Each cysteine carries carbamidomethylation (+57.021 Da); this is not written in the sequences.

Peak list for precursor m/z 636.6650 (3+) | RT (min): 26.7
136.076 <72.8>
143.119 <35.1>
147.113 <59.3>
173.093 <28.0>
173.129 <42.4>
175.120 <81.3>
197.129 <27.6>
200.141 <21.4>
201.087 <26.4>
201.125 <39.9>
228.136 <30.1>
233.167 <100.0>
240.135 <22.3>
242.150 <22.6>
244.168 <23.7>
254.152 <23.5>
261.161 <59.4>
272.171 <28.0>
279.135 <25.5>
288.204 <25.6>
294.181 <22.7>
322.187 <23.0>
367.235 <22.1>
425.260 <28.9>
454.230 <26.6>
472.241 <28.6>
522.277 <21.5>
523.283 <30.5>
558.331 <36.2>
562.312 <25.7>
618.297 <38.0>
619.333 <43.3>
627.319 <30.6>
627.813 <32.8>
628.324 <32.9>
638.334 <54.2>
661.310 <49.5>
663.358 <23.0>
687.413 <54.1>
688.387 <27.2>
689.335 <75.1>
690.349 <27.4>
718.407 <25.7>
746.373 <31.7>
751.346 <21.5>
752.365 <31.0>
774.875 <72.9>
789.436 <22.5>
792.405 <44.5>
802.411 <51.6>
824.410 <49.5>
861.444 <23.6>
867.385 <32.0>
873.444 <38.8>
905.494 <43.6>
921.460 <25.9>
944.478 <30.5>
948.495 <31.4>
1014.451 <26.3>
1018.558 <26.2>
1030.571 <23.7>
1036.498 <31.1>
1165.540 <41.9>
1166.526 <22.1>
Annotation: y1 at 175.120, y2 at 288.204, y3 at 425.260, y4 at 562.312, y7 at 921.460, y8 at 1036.498, y9 at 1165.540, y10^2 at 661.310, y12^2 at 746.373, y13^2 at 774.875, y14^2 at 824.410, b2 at 261.161, y6-H2O at 802.411, a2 at 233.167, int GGI at 228.136
Potential peptides:
  IFVGGIK[Formyl]EDTEEHHLR: 45%
  LFVGGIK[Formyl]EDTEEHHLR: 45%
I/L variants: identical fragment masses.
Measured neutral mass: 1906.973 Da

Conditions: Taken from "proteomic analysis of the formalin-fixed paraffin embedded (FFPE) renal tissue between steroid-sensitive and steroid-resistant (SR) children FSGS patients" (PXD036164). The biological material was derived from Homo sapiens. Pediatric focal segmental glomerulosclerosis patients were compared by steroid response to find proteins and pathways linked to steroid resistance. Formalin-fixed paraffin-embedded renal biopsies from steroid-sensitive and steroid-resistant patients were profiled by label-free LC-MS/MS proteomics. Protease: trypsin. Instrument = Q Exactive HF; fragmentation = HCD.